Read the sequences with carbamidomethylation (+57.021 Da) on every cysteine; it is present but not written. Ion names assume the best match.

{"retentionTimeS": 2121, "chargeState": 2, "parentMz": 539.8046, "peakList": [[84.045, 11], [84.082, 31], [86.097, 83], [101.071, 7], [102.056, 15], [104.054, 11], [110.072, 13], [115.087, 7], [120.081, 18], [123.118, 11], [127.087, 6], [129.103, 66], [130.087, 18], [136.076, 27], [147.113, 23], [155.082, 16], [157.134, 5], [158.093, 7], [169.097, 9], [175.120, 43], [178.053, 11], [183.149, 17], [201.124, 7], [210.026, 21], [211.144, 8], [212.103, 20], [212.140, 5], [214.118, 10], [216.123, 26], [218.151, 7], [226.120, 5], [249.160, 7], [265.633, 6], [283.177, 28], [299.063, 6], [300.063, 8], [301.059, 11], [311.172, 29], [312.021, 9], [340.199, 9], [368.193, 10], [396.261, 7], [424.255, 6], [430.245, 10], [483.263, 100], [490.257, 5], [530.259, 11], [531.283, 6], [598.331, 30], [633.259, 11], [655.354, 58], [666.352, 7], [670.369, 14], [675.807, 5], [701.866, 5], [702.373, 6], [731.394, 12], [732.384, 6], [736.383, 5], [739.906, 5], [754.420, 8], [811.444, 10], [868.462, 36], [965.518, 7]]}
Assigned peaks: 86.097 -> immonium L/I | 127.087 -> internal PG-CO | 155.082 -> internal PG | 158.093 -> y1-NH3 | 169.097 -> internal PA | 175.120 -> y1 | 183.149 -> a2 | 211.144 -> b2 | 212.103 -> internal PGG | 214.118 -> internal GGV | 226.120 -> internal GPA | 311.172 -> internal PGGV | 368.193 -> internal PGGVG | 396.261 -> a5 | 424.255 -> b5 | 430.245 -> y4 | 483.263 -> y11²⁺ | 598.331 -> y6 | 655.354 -> y7 | 754.420 -> y8 | 811.444 -> y9 | 868.462 -> y10 | 965.518 -> y11
Best hit: IPGGVGPAPSAR (prob. 99%)
Mods: none; Calculated monoisotopic mass: 1077.5931 Da; Precursor mass error: +1.4 ppm; Matched intensity: 51%; Cleavages seen: 8 of 11; Protein match: Heat shock protein 70 (Hsp, D7FKB7); Residues the ladder does not order: P7-A8, P9-A11

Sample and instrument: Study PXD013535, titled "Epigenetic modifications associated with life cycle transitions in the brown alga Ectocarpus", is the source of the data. Origin (species): Ectocarpus siliculosus. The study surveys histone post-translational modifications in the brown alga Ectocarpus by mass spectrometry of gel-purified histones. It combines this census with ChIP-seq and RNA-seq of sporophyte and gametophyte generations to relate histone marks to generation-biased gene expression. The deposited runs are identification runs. The sample: strain: Ec32; material: histones from isolated nuclei; extract: acid-extracted histones, SDS-PAGE gel band, protease digest. Proteolytic enzyme: trypsin. MS2 spectra: HCD, acquired on Q Exactive HF-X.